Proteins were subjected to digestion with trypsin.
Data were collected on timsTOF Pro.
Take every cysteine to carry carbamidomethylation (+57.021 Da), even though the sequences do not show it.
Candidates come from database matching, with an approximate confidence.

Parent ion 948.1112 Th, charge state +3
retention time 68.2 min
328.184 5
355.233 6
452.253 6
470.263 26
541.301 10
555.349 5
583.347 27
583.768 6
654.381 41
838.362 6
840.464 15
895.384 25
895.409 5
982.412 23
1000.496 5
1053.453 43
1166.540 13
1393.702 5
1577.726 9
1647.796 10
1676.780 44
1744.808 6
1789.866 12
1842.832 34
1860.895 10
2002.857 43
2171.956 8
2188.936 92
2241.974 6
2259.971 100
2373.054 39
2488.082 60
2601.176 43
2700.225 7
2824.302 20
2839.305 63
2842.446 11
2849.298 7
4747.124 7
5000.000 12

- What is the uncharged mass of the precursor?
  It comes to 2841.312 Da, via (m/z − 1.00728) × 3.

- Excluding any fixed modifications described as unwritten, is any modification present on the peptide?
  No reportable modification.

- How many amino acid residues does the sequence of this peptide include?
  Length: 26 residues.

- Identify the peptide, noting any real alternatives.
  AAVLDIAWCPHNDNVIASGSEDCTVK
Certainty: confident, 99%

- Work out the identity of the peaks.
  328.184 -> internal-VLD, 355.233 -> b(4), 452.253 -> b(5)-H2O, 470.263 -> b(5), 555.349 -> a(6), 583.347 -> b(6), 583.768 -> y(11)^2, 654.381 -> b(7), 838.362 -> y(7), 840.464 -> b(8), 895.384 -> y(8), 982.412 -> y(9), 1000.496 -> b(9), 1053.453 -> y(10), 1166.540 -> y(11), 1577.726 -> b(14), 1676.780 -> b(15), 1789.866 -> b(16), 1842.832 -> y(17), 1860.895 -> b(17), 2002.857 -> y(18), 2188.936 -> y(19), 2241.974 -> y(20)-H2O, 2259.971 -> y(20), 2373.054 -> y(21), 2488.082 -> y(22), 2601.176 -> y(23), 2700.225 -> y(24)

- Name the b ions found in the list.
  b4, b5, b6, b7, b8, b9, b14, b15, b16 and b17.

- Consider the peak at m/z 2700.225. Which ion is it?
  It is y(24) at m/z 2700.225: the last 24 residues (VLDIAWCPHNDNVIASGSEDCTVK), charge 1+.

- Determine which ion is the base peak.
  You are looking at y(20) at m/z 2259.971, which corresponds to the last 20 residues (AWCPHNDNVIASGSEDCTVK), charge 1+.

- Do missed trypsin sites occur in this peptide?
  No missed cleavages.